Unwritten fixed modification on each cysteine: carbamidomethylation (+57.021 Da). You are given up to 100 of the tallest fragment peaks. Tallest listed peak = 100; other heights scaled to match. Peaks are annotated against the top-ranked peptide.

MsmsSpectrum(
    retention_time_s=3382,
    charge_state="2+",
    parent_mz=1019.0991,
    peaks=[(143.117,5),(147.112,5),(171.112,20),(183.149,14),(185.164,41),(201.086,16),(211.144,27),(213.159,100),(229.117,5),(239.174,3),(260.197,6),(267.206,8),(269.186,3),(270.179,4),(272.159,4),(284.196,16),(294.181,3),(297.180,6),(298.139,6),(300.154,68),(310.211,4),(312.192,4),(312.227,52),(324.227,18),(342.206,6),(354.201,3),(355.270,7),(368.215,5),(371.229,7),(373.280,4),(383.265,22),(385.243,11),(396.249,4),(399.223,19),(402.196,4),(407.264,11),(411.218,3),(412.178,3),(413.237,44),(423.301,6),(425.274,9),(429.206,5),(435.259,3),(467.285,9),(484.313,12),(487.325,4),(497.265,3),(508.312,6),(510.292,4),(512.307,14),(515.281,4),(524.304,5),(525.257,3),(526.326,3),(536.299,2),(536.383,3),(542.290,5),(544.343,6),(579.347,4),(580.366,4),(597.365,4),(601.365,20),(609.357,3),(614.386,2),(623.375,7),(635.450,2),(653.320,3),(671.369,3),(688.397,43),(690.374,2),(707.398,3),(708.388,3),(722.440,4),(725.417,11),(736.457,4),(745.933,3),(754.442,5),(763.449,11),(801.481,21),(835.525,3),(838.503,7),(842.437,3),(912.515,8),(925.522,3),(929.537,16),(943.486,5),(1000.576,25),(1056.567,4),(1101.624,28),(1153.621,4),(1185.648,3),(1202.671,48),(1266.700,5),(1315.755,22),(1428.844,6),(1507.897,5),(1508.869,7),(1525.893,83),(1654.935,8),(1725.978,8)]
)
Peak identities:
m/z 147.112: y1 +K
m/z 260.197: y2 +L
m/z 373.280: y3 +L
m/z 487.325: y4 +N
m/z 544.343: y5 +G
m/z 601.365: y6 +G
m/z 688.397: y7 +S
m/z 801.481: y8 +I
m/z 929.537: y9 +Q
m/z 1000.576: y10 +A
m/z 1101.624: y11 +T
m/z 1202.671: y12 +T
m/z 1315.755: y13 +L
m/z 1428.844: y14 +L
m/z 1525.893: y15 +P
m/z 763.449: y15^2+
m/z 1654.935: y16 +E
m/z 1725.978: y17 +A
m/z 213.159: b2 +VL
m/z 312.227: b3 +V
m/z 383.265: b4 +A
m/z 512.307: b5 +E
m/z 609.357: b6 +P
m/z 722.440: b7 +L
m/z 835.525: b8 +L
m/z 355.270: y3-H2O
m/z 671.369: y7-NH3
m/z 912.515: y9-NH3
m/z 1185.648: y12-NH3
m/z 1508.869: y15-NH3
m/z 754.442: y15-H2O^2+
m/z 185.164: a2
m/z 484.313: a5
m/z 143.117: internal VA-CO
m/z 171.112: internal VA
m/z 183.149: internal PL-CO
m/z 201.086: internal AE
m/z 211.144: internal PL
m/z 284.196: internal LVA
m/z 298.139: internal AEP
m/z 300.154: internal VAE
m/z 324.227: internal PLL
m/z 402.196: internal TTAQ
m/z 413.237: internal LVAE
m/z 425.274: internal PLLT
m/z 526.326: internal PLLTT
Rank 1: VLVAEPLLTTAQISGGNLLK (secure, 99%)
Modified residues: none
Chemical formula: C92H161N23O28
Monoisotopic mass: 2036.1881 Da
Share of listed intensity explained: 78%
Backbone bonds with an ion: 18 of 19
Measured neutral mass: 2036.184 Da

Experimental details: The sample: run type: standard. MS2 fragmentation method: HCD. The peptides are synthetic standards.